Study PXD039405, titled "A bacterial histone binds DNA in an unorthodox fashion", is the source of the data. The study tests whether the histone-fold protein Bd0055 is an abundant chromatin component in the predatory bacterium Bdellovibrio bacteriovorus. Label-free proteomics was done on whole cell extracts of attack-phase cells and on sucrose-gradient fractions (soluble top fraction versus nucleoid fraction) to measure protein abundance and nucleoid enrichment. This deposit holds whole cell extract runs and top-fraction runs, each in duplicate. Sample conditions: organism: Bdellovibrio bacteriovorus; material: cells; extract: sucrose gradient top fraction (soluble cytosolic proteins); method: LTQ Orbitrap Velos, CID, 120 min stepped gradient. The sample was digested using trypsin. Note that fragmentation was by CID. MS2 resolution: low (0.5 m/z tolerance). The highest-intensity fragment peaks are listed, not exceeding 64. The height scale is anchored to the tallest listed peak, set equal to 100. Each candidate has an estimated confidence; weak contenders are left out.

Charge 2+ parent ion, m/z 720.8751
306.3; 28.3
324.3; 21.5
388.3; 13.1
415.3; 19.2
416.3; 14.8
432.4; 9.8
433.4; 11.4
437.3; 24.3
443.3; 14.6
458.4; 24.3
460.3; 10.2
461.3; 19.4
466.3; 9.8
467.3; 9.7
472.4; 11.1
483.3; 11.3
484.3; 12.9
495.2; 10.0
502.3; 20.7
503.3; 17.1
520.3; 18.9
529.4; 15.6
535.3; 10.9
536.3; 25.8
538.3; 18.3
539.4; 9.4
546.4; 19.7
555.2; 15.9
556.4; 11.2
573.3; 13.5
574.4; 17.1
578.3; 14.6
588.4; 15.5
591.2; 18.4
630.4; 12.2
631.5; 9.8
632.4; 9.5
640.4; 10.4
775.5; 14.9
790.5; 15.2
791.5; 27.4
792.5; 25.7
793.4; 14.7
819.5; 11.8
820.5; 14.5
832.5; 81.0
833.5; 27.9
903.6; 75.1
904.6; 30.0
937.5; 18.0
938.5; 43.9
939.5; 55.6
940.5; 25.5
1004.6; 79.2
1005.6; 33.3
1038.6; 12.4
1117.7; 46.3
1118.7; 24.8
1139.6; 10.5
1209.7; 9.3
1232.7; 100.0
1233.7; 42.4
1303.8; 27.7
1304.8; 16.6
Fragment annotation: 458.4 -> y4, 775.5 -> y7 +TSE, 388.3 -> y7++, 832.5 -> y8 +G, 903.6 -> y9 +A, 1004.6 -> y10 +T, 1117.7 -> y11 +L, 1232.7 -> y12 +D, 1303.8 -> y13 +A, 324.3 -> b3 +HAD, 437.3 -> b4 +L, 538.3 -> b5 +T, 1209.7 -> b12, 306.3 -> b3-H2O, 520.3 -> b5-H2O, 591.2 -> b6-H2O, 833.5 -> y8 iso1, 904.6 -> y9 iso1, 1005.6 -> y10 iso1, 1118.7 -> y11 iso1, 1233.7 -> y12 iso1, 1304.8 -> y13 iso1
Putative peptide: HADLTAGTSELIGR
Reliability: almost certain
Calculated mass: 1439.7369 Da
Explained intensity: 53%
Cleavages seen: 9 of 13
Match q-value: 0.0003
From protein: Succinate-semialdehyde dehydrogenase (NADP+) (gabD, Q6MLS9)
Species: Bdellovibrio bacteriovorus
Measured neutral mass: 1439.736 Da